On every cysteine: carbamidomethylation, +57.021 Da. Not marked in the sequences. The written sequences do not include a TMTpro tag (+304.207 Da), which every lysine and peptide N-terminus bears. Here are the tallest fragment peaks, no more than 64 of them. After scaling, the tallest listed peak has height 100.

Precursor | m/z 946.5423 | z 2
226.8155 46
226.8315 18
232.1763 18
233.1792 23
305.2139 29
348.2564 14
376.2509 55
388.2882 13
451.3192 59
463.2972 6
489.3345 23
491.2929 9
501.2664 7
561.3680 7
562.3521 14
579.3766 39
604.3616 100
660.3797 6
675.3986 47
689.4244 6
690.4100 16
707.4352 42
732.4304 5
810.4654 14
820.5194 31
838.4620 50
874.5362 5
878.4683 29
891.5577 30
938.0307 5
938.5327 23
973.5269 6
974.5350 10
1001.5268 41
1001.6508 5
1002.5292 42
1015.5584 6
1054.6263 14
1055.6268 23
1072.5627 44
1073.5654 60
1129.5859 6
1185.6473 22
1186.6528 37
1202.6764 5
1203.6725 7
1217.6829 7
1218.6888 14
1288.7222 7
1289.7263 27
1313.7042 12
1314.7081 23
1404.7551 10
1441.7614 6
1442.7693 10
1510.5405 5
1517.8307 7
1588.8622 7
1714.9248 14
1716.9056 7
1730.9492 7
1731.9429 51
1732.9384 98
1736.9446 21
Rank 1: ALDAYYALQQK 99%
Modifications: only the fixed ones
Chemical formula: C75[13C]14H140N16[15N]4O24
Monoisotopic mass: 1891.0700 Da
Precursor error: +0.0 ppm
Bond coverage: 10 of 10
Observed mass: 1891.070 Da
Peaks accounted for: 305.2139: whole tag, 348.2564: a1, 376.2509: b1, 451.3192: y1, 489.3345: b2, 561.3680: y2-H2O, 562.3521: y2-NH3, 579.3766: y2, 604.3616: b3, 675.3986: b4, 689.4244: y3-H2O, 690.4100: y3-NH3, 707.4352: y3, 810.4654: a5, 820.5194: y4, 838.4620: b5, 874.5362: y5-NH3, 891.5577: y5, 938.0307: precursor-NH3++, 973.5269: a6, 1001.5268: b6, 1002.5292: b6 isotope, 1054.6263: y6, 1072.5627: b7, 1185.6473: b8, 1217.6829: y7, 1288.7222: y8, 1313.7042: b9, 1441.7614: b10, 1442.7693: b10 isotope

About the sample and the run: Digestion enzyme: trypsin. Mass spectrometer: Orbitrap Fusion Lumos.